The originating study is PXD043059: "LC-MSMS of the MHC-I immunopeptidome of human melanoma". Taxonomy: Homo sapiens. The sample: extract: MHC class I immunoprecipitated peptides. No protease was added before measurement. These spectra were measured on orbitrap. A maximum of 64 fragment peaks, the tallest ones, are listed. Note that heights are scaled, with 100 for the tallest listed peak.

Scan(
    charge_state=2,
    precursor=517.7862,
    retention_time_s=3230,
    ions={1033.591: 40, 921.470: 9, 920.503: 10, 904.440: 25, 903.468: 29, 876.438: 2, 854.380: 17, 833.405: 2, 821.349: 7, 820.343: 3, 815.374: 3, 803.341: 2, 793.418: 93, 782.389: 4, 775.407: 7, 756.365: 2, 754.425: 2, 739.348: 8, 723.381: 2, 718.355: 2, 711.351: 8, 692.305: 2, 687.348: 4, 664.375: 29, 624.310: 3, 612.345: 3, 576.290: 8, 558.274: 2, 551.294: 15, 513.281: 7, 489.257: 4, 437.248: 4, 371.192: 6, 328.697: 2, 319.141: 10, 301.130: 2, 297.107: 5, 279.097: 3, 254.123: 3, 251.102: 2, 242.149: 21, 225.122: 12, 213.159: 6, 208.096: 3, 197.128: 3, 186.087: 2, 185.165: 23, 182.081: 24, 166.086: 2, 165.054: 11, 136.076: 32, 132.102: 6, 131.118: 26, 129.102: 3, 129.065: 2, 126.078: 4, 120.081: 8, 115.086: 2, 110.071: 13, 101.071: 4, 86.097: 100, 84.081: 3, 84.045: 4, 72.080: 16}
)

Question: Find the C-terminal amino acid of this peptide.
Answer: Tyrosine (Y).

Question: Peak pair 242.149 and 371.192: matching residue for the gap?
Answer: The observed gap, 129.043, agrees with the residue mass of glutamate (E), 129.043.

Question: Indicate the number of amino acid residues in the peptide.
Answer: Residue count: 8.

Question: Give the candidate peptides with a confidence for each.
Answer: LQEINRVY
Match confidence: firm

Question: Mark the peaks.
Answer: {"86.097": "L/I immonium", "793.418": "y6", "136.076": "Y immonium", "903.468": "y7-H2O", "664.375": "y5", "904.440": "y7-NH3", "182.081": "y1", "242.149": "b2", "72.080": "V immonium", "551.294": "y4", "225.122": "b2-NH3", "921.470": "y7", "513.281": "internal-EINR", "775.407": "y6-H2O", "371.192": "b3", "84.045": "E-H2O immonium", "101.071": "Q immonium", "437.248": "y3", "754.425": "b6"}

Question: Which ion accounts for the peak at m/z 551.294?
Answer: The peak at m/z 551.294 comes from y4, that is, the last 4 residues (NRVY), charge 1+.

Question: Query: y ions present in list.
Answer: y1, y3, y4, y5, y6 and y7.

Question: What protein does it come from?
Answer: Annexin A2 (ANXA2, P07355), residues 140 to 147; the same sequence is also encoded elsewhere (other genes: 1).

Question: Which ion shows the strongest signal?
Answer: The signal at m/z 86.097 is annotated L/I immonium: the immonium ion of leucine or isoleucine.